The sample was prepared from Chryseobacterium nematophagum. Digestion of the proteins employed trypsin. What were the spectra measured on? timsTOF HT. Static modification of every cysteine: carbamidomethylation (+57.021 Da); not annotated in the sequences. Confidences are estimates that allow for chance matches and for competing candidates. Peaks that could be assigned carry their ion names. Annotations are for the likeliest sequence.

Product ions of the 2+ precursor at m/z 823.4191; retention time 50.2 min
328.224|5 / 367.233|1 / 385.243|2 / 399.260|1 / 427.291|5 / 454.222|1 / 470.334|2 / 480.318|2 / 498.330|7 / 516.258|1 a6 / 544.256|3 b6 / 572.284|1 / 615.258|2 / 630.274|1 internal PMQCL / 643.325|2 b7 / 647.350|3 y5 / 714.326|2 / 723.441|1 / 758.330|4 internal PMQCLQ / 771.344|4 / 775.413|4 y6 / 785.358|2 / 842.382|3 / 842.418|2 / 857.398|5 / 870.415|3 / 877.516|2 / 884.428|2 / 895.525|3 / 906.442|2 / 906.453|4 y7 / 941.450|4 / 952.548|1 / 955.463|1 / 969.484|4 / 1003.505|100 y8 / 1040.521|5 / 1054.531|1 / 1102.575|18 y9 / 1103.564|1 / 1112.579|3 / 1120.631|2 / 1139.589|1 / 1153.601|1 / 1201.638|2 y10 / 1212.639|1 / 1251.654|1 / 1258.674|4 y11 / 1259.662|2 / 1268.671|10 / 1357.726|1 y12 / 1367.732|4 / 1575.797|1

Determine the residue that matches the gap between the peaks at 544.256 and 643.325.
Gap: 99.069 | Match: valine (V) | Residue mass: 99.068

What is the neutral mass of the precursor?
1644.824 Da, the result of (m/z minus 1.00728) times 2.

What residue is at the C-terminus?
Lysine, written K.

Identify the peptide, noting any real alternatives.
AGCVGVVPMQCLQVK, probability 99%

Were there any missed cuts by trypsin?
Zero missed sites.

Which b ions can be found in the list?
b6 and b7.

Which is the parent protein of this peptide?
DUF4377 domain-containing protein (D1631_09480, A0A3M7TF52), residues 49 to 63 (shared; other genes: 1).

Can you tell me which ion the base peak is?
mz=1003.505; ion=y8; description=the last 8 residues (PMQCLQVK), charge 1+